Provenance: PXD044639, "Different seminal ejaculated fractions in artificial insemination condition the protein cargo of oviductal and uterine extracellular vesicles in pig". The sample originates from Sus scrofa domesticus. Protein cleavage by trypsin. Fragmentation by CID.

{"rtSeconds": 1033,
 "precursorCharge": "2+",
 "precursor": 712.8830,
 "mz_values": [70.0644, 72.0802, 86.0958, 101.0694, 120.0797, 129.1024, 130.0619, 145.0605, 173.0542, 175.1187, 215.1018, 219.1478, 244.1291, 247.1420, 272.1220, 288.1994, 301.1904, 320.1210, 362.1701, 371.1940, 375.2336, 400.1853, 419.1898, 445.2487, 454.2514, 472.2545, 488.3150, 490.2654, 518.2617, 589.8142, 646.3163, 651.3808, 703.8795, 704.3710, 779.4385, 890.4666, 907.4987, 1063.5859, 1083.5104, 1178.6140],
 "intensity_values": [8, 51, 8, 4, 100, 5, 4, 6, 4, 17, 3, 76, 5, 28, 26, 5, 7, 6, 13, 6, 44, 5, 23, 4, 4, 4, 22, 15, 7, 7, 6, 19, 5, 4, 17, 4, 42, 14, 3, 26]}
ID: FVDGVQQYISIR
Estimated confidence: 0.99
Share of listed intensity explained: 93%; Cleavages seen: 10 of 11; Order taken from the database: F1-V2
Fragment annotation:
72.0802 imm(V)
86.0958 imm(L/I)
101.0694 imm(Q)
120.0797 imm(F)
145.0605 int. DG-CO
173.0542 int. DG
175.1187 y1+
215.1018 int. VD
219.1478 a2+
247.1420 b2+
272.1220 int. VDG
288.1994 y2+
362.1701 b3+
371.1940 int. VDGV
375.2336 y3+
419.1898 b4+
445.2487 y7-H2O++
454.2514 y7++
488.3150 y4+
490.2654 a5+
518.2617 b5+
589.8142 y10++
646.3163 b6+
651.3808 y5+
703.8795 precursor-H2O++
704.3710 precursor-NH3++
779.4385 y6+
890.4666 y7-NH3+
907.4987 y7+
1063.5859 y9+
1178.6140 y10+